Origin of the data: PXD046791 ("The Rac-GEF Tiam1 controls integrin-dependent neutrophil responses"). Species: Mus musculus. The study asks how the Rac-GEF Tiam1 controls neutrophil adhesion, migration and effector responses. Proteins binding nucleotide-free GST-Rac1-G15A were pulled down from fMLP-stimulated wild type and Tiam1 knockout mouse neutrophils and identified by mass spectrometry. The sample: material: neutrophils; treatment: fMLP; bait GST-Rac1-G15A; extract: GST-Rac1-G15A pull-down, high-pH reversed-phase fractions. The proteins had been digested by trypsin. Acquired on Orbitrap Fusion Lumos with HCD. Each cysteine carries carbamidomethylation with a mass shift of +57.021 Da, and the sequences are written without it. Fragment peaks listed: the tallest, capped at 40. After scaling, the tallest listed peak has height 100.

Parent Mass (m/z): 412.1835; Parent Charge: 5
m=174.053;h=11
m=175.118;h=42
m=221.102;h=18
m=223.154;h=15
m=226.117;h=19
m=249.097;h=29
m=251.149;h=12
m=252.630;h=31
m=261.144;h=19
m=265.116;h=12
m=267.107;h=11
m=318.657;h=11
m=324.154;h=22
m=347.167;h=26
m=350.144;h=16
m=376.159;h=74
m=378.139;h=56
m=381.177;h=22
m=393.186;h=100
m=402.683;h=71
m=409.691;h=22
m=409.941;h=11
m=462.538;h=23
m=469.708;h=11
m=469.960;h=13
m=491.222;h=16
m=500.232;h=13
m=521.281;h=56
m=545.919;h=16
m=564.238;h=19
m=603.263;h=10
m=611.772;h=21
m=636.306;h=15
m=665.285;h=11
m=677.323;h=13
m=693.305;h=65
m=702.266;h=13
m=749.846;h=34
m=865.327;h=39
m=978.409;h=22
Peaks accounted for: 175.118 y1 +R, 393.186 y2 +W[Dioxidation], 521.281 y3 +K, 261.144 y3^2+, 636.306 y4 +D, 318.657 y4^2+, 347.167 y5^2+ +G, 611.772 y9^2+, 693.305 y10^2+ +Y, 462.538 y10^3+, 749.846 y11^2+ +L, 500.232 y11^3+, 545.919 y12^3+ +H, 376.159 y2-NH3, 252.630 y3-NH3^2+, 402.683 y6-H2O^2+, 603.263 y9-NH3^2+, 265.116 a2, 223.154 HL-CO internal, 249.097 EH-H2O internal, 251.149 HL internal, 267.107 EH internal, 564.238 YERD internal
Best hit: YEEHLYERDEGDKW[Dioxidation]R
Probability correct: 90%
Runners-up: nothing close
Modifications: dioxidation on W14; Molecular formula: C89H125N25O32; Monoisotopic mass: 2055.8922 Da; Explained intensity: 68%; Protein match: Glutathione S-transferase class-mu 26 kDa isozyme (P08515); Position in protein: 28-42; Species: Schistosoma japonicum; Residues the ladder does not order: Y1-E3, E7-E10